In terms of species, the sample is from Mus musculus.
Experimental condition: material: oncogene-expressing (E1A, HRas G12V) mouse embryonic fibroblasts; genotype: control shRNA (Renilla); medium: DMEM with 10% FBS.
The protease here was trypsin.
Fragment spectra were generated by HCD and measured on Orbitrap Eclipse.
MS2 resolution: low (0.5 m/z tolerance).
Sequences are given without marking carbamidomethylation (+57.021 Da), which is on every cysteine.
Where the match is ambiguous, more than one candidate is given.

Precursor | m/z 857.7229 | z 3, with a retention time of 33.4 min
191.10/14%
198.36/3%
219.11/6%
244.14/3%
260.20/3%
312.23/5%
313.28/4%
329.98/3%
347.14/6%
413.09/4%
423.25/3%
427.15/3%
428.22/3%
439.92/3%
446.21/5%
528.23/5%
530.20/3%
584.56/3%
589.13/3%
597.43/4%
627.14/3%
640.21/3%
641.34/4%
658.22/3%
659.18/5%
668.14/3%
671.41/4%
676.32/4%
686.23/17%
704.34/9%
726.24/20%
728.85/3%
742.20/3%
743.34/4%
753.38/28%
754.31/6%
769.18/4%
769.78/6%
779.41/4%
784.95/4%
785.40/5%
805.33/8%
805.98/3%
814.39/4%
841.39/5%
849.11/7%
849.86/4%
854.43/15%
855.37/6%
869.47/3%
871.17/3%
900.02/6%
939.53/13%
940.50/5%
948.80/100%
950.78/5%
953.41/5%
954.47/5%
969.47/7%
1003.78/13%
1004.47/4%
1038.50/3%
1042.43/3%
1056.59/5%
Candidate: SMQGGSQPGGFSPGQSQVTPQDHEK (very high, 99%)
Modifications: none
Share of listed intensity explained: 57%
Source protein: Cleavage stimulation factor subunit 2 (Cstf2, Q8BIQ5)
Protein's organism: Mus musculus
Specificity: one end was not made by the enzyme
Matched peaks: 191.10 [a2] | 219.11 [b2] | 347.14 [b3] | 528.23 [y4] | 530.20 [b6-H2O] | 658.22 [b7-H2O] | 676.32 [b7] | 704.34 [y20+++] | 726.24 [y13++] | 753.38 [y6] | 754.31 [y6 M+1] | 854.43 [y7] | 855.37 [y7 M+1] | 900.02 [y17++] | 939.53 [y18-H2O++] | 948.80 [y18++] | 953.41 [y8] | 1003.78 [y19-H2O++]